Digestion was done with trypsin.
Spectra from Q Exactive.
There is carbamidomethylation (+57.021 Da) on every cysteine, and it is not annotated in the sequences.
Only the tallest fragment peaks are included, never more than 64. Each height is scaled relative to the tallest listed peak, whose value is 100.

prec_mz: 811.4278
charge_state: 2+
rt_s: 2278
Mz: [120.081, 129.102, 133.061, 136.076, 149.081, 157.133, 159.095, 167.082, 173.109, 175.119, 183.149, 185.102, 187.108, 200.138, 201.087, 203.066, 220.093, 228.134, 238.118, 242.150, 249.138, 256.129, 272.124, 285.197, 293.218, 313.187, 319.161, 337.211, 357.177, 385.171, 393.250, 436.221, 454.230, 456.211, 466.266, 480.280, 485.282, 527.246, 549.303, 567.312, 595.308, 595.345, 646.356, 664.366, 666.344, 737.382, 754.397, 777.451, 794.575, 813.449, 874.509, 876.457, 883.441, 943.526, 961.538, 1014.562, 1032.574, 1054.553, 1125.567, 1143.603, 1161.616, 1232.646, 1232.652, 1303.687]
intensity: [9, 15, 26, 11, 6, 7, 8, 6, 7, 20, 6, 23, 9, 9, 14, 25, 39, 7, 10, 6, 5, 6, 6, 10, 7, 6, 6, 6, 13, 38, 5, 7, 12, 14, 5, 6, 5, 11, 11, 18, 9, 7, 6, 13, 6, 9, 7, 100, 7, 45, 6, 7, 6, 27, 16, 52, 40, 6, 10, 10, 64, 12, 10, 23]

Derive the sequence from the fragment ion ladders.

Charge 2+ and m/z 811.4278 put the neutral mass of the precursor at 1620.841 Da.

y fragments, read from the C-terminus, starting with one water and one proton (19.018):
y1 133.061: +114.043 = N
y2 220.093: +87.032 = S
y3 319.161: +99.068 = V
Going from the last y ion to the whole peptide (MH+): 1302.69 = a gap that this step does not resolve

b ions: N-terminus first, starting mass one proton (1.007):
b ion 466.266: +465.259 = a gap that this step does not resolve
b ion 567.312: +101.046 = T
b ion 664.366: +97.054 = P
b ion 777.451: +113.085 = L/I
b ion 874.509: +97.058 = P
b ion 961.538: +87.029 = S
b ion 1032.574: +71.036 = A
b ion 1161.616: +129.042 = E
b ion 1232.652: +71.036 = A
b ion 1303.687: +71.035 = A
From: last b ion; to: whole peptide (MH+ - H2O); difference: 300.15 = a gap that this step does not resolve

So far the sequence reads {465.259}TPLPSAEAAVSN, with masses in place of the unread parts. Mass does not tell L from I, so L stands for either.

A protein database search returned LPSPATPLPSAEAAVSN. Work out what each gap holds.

465.259 Da is LPSPA, whose residues add up to 465.259.
Its calculated mass is 1620.836 Da, and the precursor gives 1620.841.

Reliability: 98%
Explained peaks: [(777.451, "b8"), (1161.616, "b12"), (1014.562, "b11-H2O"), (1032.574, "b11"), (220.093, "y2"), (385.171, "internal-PSAE"), (943.526, "b10-H2O"), (133.061, "y1"), (203.066, "y2-NH3"), (1303.687, "b14"), (567.312, "b6"), (961.538, "b10"), (456.211, "internal-PSAEA"), (201.087, "internal-AE"), (664.366, "b7"), (357.177, "internal-SPAT"), (454.230, "internal-PSPAT"), (527.246, "internal-PSAEAA"), (549.303, "b6-H2O"), (238.118, "internal-SPA-H2O"), (1232.652, "b13"), (1143.603, "b12-H2O"), (187.108, "internal-VS"), (595.308, "internal-PLPSAE"), (646.356, "b7-H2O"), (272.124, "internal-AEA"), (256.129, "internal-SPA"), (319.161, "y3"), (242.150, "internal-AAV"), (183.149, "a2"), (874.509, "b9"), (480.280, "internal-PATPL"), (466.266, "b5")]